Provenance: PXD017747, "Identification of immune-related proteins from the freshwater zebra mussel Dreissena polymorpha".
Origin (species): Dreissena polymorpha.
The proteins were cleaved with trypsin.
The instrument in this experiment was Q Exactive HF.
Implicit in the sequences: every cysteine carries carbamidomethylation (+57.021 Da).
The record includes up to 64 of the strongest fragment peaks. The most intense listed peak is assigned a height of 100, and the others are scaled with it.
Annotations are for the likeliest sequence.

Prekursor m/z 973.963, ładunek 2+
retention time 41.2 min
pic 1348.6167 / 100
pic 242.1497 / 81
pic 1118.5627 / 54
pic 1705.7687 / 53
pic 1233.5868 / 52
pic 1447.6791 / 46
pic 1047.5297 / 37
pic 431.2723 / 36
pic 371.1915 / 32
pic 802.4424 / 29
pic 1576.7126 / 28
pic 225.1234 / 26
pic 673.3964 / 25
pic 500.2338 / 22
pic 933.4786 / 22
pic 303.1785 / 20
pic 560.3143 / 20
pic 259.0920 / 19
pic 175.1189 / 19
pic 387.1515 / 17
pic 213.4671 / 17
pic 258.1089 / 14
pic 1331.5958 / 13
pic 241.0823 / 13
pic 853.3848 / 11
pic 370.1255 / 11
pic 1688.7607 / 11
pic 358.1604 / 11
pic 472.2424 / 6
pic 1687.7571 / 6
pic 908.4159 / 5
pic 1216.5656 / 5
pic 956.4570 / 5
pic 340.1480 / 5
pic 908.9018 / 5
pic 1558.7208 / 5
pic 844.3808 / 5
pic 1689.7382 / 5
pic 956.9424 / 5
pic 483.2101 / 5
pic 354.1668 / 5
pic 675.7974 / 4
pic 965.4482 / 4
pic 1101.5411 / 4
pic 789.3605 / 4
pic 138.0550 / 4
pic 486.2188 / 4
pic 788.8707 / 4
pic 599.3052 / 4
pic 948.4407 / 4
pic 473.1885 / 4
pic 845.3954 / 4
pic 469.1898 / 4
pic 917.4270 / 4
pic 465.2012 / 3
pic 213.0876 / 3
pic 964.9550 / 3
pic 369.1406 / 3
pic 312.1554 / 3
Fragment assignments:
mz,ion
1348.6167,y11
242.1497,b2
1118.5627,y9
1705.7687,y14
1233.5868,y10
1447.6791,y12
1047.5297,y8
431.2723,y3
371.1915,b3
802.4424,y6
1576.7126,y13
225.1234,b2-NH3
673.3964,y5
500.2338,b4
933.4786,y7
303.1785,y2
560.3143,y4
259.0920,EE internal
175.1189,y1
387.1515,QEE internal
258.1089,QE internal
1331.5958,y11-NH3
241.0823,EE-H2O internal
853.3848,y14++
1688.7607,y14-NH3
358.1604,EEV internal
472.2424,a4
1687.7571,y14-H2O
908.4159,y15-H2O++
1216.5656,y10-NH3
340.1480,EEV-H2O internal
908.9018,y15-NH3++
1558.7208,y13-H2O
844.3808,y14-H2O++
483.2101,b4-NH3
354.1668,b3-NH3
965.4482,prec-NH3++
1101.5411,y9-NH3
486.2188,QEEV internal
788.8707,y13++
599.3052,b5
473.1885,EEVD internal
917.4270,y15++
964.9550,prec-H2O++
369.1406,QEE-H2O internal
Best candidate: LQEEVDDANMELEKQR (prob. 99%)
Modified residues: none; Molecular formula: C79H131N23O32S; Theoretical neutral mass: 1945.9051 Da; Share of listed intensity explained: 92%; Source protein: Myosin motor domain-containing protein (DPMN_026642, A0A9D4RDQ0); Residues: 1318-1333; Organism: Dreissena polymorpha; Precursor neutral mass: 1945.911 Da; Order not fixed by the main ion series: none